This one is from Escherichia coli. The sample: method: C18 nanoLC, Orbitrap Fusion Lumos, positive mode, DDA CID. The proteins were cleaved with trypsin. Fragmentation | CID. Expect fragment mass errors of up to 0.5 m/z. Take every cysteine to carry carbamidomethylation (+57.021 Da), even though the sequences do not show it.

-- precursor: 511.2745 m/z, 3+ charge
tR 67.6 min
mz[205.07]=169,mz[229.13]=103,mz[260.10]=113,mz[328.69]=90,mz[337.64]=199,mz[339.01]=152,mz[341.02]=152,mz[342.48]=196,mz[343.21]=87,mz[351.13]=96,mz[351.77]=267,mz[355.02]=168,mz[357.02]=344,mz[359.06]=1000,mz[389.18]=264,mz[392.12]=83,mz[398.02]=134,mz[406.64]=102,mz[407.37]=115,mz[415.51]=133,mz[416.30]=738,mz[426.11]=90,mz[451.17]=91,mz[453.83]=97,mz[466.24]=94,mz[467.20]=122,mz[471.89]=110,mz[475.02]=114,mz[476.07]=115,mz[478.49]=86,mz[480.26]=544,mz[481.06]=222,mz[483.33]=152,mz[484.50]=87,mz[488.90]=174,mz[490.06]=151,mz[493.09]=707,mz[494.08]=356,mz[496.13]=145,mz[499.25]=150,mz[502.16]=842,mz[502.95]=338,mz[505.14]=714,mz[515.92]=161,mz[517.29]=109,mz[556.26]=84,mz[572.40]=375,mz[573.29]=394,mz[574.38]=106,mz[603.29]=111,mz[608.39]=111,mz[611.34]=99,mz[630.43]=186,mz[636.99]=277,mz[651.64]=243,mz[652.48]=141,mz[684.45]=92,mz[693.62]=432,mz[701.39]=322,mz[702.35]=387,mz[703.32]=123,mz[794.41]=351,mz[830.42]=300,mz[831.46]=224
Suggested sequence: FRPDSVEQALELK, 0.99
Molecular formula: C68H110N18O22; Precursor error: -1.7 ppm; Explained intensity: 38%; Backbone bonds with an ion: 8 of 12; Protein match: Uncharacterized protein YgfM (ygfM, P64558); Order not shown by the fragments: F1-S5
Peak labels: 502.16 is y4; 416.30 is b7 2+; 480.26 is b8 2+; 693.62 is b12 2+; 573.29 is y5; 702.35 is b6; 572.40 is b10 2+; 701.39 is y6; 830.42 is y7; 636.99 is b11 2+; 389.18 is y3; 515.92 is b9 2+; 703.32 is b6 13C; 260.10 is y2; 603.29 is b5; 574.38 is y5 13C; 556.26 is y5-NH3